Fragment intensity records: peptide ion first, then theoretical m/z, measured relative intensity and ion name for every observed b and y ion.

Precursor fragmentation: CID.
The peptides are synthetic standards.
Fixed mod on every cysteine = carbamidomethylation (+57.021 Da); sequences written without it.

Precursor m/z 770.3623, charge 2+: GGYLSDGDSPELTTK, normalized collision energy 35
248.1605 640 (y2)
278.1135 1334 (b3)
349.2082 1748 (y3)
388.2134 10 (y7^2+)
391.1976 1737 (b4)
462.2922 1284 (y4)
474.2376 6 (y9^2+)
478.2296 1101 (b5)
575.2672 1014 (y11^2+)
591.3348 258 (y5)
593.2566 1622 (b6)
631.8091 2225 (y12^2+)
650.2780 547 (b7)
688.3876 4463 (y6)
713.3408 1145 (y13^2+)
741.8516 552 (y14^2+)
765.3050 19 (b8)
775.4196 715 (y7)
852.3370 2395 (b9)
890.4465 1688 (y8)
947.4680 5166 (y9)
949.3898 125 (b10)
1062.4950 4548 (y10)
1078.4324 828 (b11)
1149.5270 10000 (y11)
1191.5165 2566 (b12)
1262.6111 812 (y12)
1292.5641 1735 (b13)
1393.6118 628 (b14)

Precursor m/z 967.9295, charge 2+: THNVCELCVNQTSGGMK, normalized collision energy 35
278.1533 47 (y2)
335.1747 488 (y3)
353.1568 1622 (b3)
392.1962 865 (y4)
452.2252 2573 (b4)
461.2266 69 (y9^2+)
479.2282 1497 (y5)
541.2419 67 (y10^2+)
580.2759 2255 (y6)
612.2559 1163 (b5)
614.2659 56 (b10^2+)
662.3052 150 (y12^2+)
678.2952 77 (b11^2+)
708.3345 1506 (y7)
728.8190 111 (b12^2+)
741.2985 2898 (b6)
742.3206 1342 (y13^2+)
772.3350 53 (b13^2+)
791.8547 125 (y14^2+)
800.8458 24 (b14^2+)
822.3774 8091 (y8)
829.3565 422 (b15^2+)
848.8762 641 (y15^2+)
854.3825 5396 (b7)
894.8767 784 (b16^2+)
917.4056 3247 (y16^2+)
921.4459 3809 (y9)
1014.4131 2477 (b8)
1081.4764 10000 (y10)
1113.4816 5303 (b9)
1194.5605 5464 (y11)
1227.5245 1743 (b10)
1323.6031 3870 (y12)
1355.5831 1829 (b11)
1456.6307 1016 (b12)
1483.6338 9951 (y13)
1543.6628 511 (b13)
1582.7023 4275 (y14)
1600.6842 382 (b14)
1657.7057 273 (b15)
1696.7451 8418 (y15)
1788.7462 417 (b16)

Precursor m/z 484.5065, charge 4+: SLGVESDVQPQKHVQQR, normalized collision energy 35
175.1190 4 (y1)
201.1234 396 (b2)
216.1217 1 (y3^2+)
223.1260 3 (y5^3+)
258.1448 51 (b3)
265.6559 3 (y4^2+)
265.8243 3 (y6^3+)
303.1775 2 (y2)
308.5105 1 (y7^3+)
334.1854 4 (y5^2+)
340.8614 19 (y8^3+)
357.2133 77 (b4)
398.2328 6 (y6^2+)
416.5704 117 (y10^3+)
431.2361 14 (y3)
454.9128 15 (y11^3+)
462.2621 1 (y7^2+)
469.2405 15 (b13^3+)
502.2633 5 (b14^3+)
510.7885 135 (y8^2+)
526.9376 793 (y13^3+)
530.3045 7 (y4)
544.9495 1 (b15^3+)
559.9604 247 (y14^3+)
573.2878 39 (b6)
574.8178 14 (y9^2+)
578.9676 10000 (y15^3+)
587.6357 4 (b16^3+)
616.6623 58 (y16^3+)
624.3520 34 (y10^2+)
634.8277 1 (b12^2+)
667.3634 1 (y5)
681.8655 17 (y11^2+)
688.3148 20 (b7)
725.3815 37 (y12^2+)
787.3832 1 (b8)
789.9028 67 (y13^2+)
795.4584 3 (y6)
915.4418 1 (b9)
924.4897 1 (y16^2+)
1020.5698 1 (y8)
1268.6481 1 (b12)

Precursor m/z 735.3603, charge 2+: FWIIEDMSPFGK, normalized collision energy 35
334.1550 6904 (b2)
351.2027 221 (y3)
391.1811 79 (y7^2+)
447.2391 3674 (b3)
448.2554 4133 (y4)
455.7024 65 (y8^2+)
512.2444 167 (y9^2+)
535.2875 3289 (y5)
560.3231 1937 (b4)
568.7864 396 (y10^2+)
661.8261 969 (y11^2+)
666.3279 1688 (y6)
689.3657 2303 (b5)
781.3549 3486 (y7)
804.3926 1095 (b6)
910.3975 7720 (y8)
935.4332 1827 (b7)
1022.4652 3076 (b8)
1023.4816 10000 (y9)
1119.5179 117 (b9)
1136.5657 8511 (y10)
1266.5863 755 (b10)
1322.6449 517 (y11)
1323.6078 646 (b11)

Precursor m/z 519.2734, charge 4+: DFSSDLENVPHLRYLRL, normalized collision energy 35
201.1472 157 (y3^2+)
240.8220 24 (y5^3+)
263.1026 585 (b2)
278.5167 11 (y6^3+)
288.2030 16 (y2)
324.2030 12 (y7^3+)
350.1347 139 (b3)
356.5539 115 (y8^3+)
389.5768 81 (y9^3+)
401.2871 38 (y3)
417.2714 48 (y6^2+)
427.5911 146 (y10^3+)
437.1667 78 (b4)
470.6053 195 (y11^3+)
508.2999 287 (y12^3+)
534.3273 802 (y8^2+)
546.6423 405 (y13^3+)
552.1936 65 (b5)
558.6021 22 (b14^3+)
564.3504 43 (y4)
583.8615 110 (y9^2+)
596.2968 52 (b15^3+)
604.6636 10000 (y15^3+)
621.2753 128 (b11^2+)
640.8829 270 (y10^2+)
648.3305 191 (b16^3+)
653.6864 47 (y16^3+)
665.2777 264 (b6)
677.8173 132 (b12^2+)
705.4042 137 (y11^2+)
720.4515 19 (y5)
761.9463 44 (y12^2+)
794.3203 60 (b7)
819.4597 76 (y13^2+)
833.5356 4 (y6)
837.3995 56 (b14^2+)
906.4918 93 (y15^2+)
908.3632 61 (b8)
970.5945 1 (y7)
971.9921 4 (b16^2+)
1007.4316 4 (b9)
1067.6472 13 (y8)
1104.4844 1 (b10)

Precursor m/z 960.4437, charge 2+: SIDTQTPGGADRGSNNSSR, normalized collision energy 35
316.1503 42 (b3)
349.1830 52 (y3)
417.1980 73 (b4)
463.2259 63 (y4)
496.7289 26 (y9^2+)
532.2474 15 (y10^2+)
545.2566 47 (b5)
577.2689 46 (y5)
589.2689 48 (y12^2+)
600.2862 14 (b12^2+)
637.7952 576 (y13^2+)
646.3043 257 (b6)
664.3009 94 (y6)
672.3129 9 (b14^2+)
688.3191 217 (y14^2+)
721.3223 838 (y7)
729.3344 28 (b15^2+)
743.3570 24 (b7)
752.3484 87 (y15^2+)
800.3785 51 (b8)
802.8722 10000 (y16^2+)
829.8719 53 (b17^2+)
857.4000 20 (b9)
860.3857 645 (y17^2+)
877.4235 1343 (y8)
928.4371 151 (b10)
992.4504 32 (y9)
1043.4640 196 (b11)
1063.4875 10 (y10)
1120.5090 19 (y11)
1177.5304 16 (y12)
1199.5651 224 (b12)
1256.5865 122 (b13)
1274.5833 146 (y13)
1343.6187 51 (b14)
1375.6309 9 (y14)
1457.6615 83 (b15)
1503.6895 4 (y15)
1571.7045 54 (b16)
1604.7372 27 (y16)
1658.7365 35 (b17)
1719.7640 13 (y17)
1745.7686 86 (b18)

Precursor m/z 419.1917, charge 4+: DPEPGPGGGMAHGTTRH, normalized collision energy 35
156.0768 150 (y1)
172.0959 2 (y4^3+)
191.1031 4 (y5^3+)
207.1164 19 (y3^2+)
213.0870 266 (b2)
236.7894 15 (y6^3+)
260.4684 18 (y7^3+)
286.1510 61 (y5^2+)
304.1486 235 (y8^3+)
312.1779 152 (y2)
323.1557 1390 (y9^3+)
342.1296 5063 (b3)
342.1629 5063 (y10^3+)
354.6805 791 (y6^2+)
361.1700 107 (y11^3+)
390.1990 1843 (y7^2+)
393.5210 10000 (y12^3+)
413.2256 146 (y3)
439.1823 439 (b4)
444.8791 3562 (y14^3+)
455.7192 1165 (y8^2+)
484.2300 2891 (y9^2+)
496.2038 5986 (b5)
512.7407 4666 (y10^2+)
520.2441 87 (y16^3+)
541.2514 9463 (y11^2+)
552.2324 43 (b12^2+)
571.2947 175 (y5)
580.7431 52 (b13^2+)
589.7778 978 (y12^2+)
593.2566 16 (b6)
618.2886 132 (y13^2+)
631.2670 5 (b14^2+)
650.2780 846 (b7)
666.8149 45 (y14^2+)
707.2995 214 (b8)
708.3536 105 (y6)
731.3362 1 (y15^2+)
759.8413 8 (b16^2+)
764.3210 214 (b9)
779.3907 6 (y7)
895.3615 12 (b10)
910.4312 3 (y8)
1024.4741 4 (y10)

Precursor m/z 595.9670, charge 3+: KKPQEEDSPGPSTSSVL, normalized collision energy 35
231.1703 141 (y2)
241.6579 6 (b4^2+)
257.1972 23 (b2)
306.1792 18 (b5^2+)
318.2024 30 (y3)
370.7005 27 (b6^2+)
405.2344 46 (y4)
428.2140 167 (b7^2+)
471.7300 639 (b8^2+)
482.3085 12 (b4)
506.2820 46 (y5)
520.2563 118 (b9^2+)
548.7671 190 (b10^2+)
597.2935 2 (b11^2+)
611.3511 10 (b5)
640.8095 158 (b12^2+)
690.3668 49 (y7)
691.3333 280 (b13^2+)
734.8494 376 (b14^2+)
740.3937 9 (b6)
747.3883 63 (y8)
778.3654 3232 (b15^2+)
827.8996 10000 (b16^2+)
844.4411 287 (y9)
855.4207 34 (b7)
931.4731 58 (y10)
942.4527 28 (b8)
1046.5000 9 (y11)
1096.5270 1 (b10)
1175.5426 6 (y12)
1381.6594 2 (b13)

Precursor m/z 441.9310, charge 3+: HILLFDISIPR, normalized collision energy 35
136.5895 5 (y2^2+)
175.1190 80 (y1)
193.1315 68 (y3^2+)
236.6475 268 (y4^2+)
239.1628 15 (b4^2+)
251.1503 53 (b2)
272.1717 2034 (y2)
293.1896 1797 (y5^2+)
312.6970 229 (b5^2+)
350.7030 740 (y6^2+)
364.2343 468 (b3)
370.2105 830 (b6^2+)
385.2558 2139 (y3)
424.2372 601 (y7^2+)
426.7525 9102 (b7^2+)
470.2686 3325 (b8^2+)
472.2878 10000 (y4)
477.3184 1190 (b4)
480.7793 20 (y8^2+)
526.8106 940 (b9^2+)
537.3213 72 (y9^2+)
575.3370 34 (b10^2+)
585.3719 701 (y5)
593.8633 11 (y10^2+)
624.3868 919 (b5)
700.3988 261 (y6)
739.4138 5098 (b6)
847.4672 3 (y7)
852.4978 318 (b7)
939.5298 101 (b8)
1052.6139 2 (b9)

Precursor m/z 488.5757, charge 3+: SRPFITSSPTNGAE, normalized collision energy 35
148.0604 1565 (y1)
171.1002 196 (b3^2+)
219.0975 505 (y2)
244.1404 457 (b2)
276.1190 1830 (y3)
301.1765 205 (b5^2+)
341.1932 599 (b3)
390.1619 242 (y4)
395.2163 219 (b7^2+)
488.2616 13 (b4)
588.2624 131 (y6)
594.8040 7266 (b11^2+)
601.3456 415 (b5)
623.3148 547 (b12^2+)
658.8333 10000 (b13^2+)
675.2944 830 (y7)
702.3933 216 (b6)
762.3264 246 (y8)
789.4254 170 (b7)
863.3741 169 (y9)
876.4574 127 (b8)
973.5101 27 (b9)
976.4582 47 (y10)
1074.5579 102 (b10)
1188.6007 259 (b11)

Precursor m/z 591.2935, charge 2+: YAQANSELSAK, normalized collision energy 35
218.1499 460 (y2)
235.1077 1890 (b2)
305.1819 2634 (y3)
317.6740 10 (y6^2+)
363.1663 2477 (b3)
374.6954 183 (y7^2+)
410.2140 5 (y8^2+)
418.2660 1655 (y4)
434.2034 1786 (b4)
474.2433 8447 (y9^2+)
509.7618 1233 (y10^2+)
547.3086 1245 (y5)
548.2463 1149 (b5)
634.3406 2646 (y6)
635.2784 860 (b6)
748.3835 6050 (y7)
764.3210 343 (b7)
819.4207 10000 (y8)
877.4050 925 (b8)
947.4792 5142 (y9)
964.4371 342 (b9)
1018.5164 895 (y10)
1035.4741 396 (b10)

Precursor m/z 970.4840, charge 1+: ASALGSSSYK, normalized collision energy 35
310.1761 872 (y2)
343.1976 403 (b4)
397.2082 2917 (y3)
400.2191 759 (b5)
484.2402 4468 (y4)
487.2511 776 (b6)
571.2722 3542 (y5)
574.2831 522 (b7)
628.2937 10000 (y6)
661.3151 626 (b8)
741.3777 7725 (y7)
812.4149 5952 (y8)
824.3785 1048 (b9)
899.4469 1305 (y9)